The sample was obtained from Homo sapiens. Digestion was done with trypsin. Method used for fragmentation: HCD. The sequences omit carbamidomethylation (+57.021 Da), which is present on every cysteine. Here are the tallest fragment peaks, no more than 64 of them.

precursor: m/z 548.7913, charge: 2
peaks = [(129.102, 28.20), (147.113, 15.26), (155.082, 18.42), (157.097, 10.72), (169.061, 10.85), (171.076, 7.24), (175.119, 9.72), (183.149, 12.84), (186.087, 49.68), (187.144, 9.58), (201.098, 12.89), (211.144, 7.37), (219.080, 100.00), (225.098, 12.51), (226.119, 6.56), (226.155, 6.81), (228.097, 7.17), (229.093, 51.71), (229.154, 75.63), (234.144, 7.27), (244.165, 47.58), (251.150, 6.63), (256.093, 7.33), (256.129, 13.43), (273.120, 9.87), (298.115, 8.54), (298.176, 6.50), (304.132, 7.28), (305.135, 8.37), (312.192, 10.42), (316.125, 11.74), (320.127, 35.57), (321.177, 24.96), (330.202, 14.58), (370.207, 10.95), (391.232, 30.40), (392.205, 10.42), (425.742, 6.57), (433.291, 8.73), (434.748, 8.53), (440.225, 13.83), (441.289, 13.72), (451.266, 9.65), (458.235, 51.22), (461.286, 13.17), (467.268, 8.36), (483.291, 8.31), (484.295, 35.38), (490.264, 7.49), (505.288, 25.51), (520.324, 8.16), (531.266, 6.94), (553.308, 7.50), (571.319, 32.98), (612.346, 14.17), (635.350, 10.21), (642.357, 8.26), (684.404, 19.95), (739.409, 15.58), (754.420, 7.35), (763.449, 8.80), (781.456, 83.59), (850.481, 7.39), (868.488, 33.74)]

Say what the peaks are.
147.113 y1, 234.144 y2, 321.177 y3, 458.235 y4, 571.319 y5, 684.404 y6, 781.456 y7, 391.232 y7++, 868.488 y8, 434.748 y8++, 229.093 b2, 316.125 b3, 129.102 y1-H2O, 440.225 y4-H2O, 553.308 y5-H2O, 763.449 y7-H2O, 850.481 y8-H2O, 425.742 y8-H2O++, 490.264 y9-NH3++, 298.115 b3-H2O, 201.098 a2, 298.176 internal SPL, 451.266 internal LLHS, 461.286 internal PLLH, 635.350 internal PLLHSS

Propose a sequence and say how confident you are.
[Carbamyl]-GQSPLLHSSK
Reliability: 0.99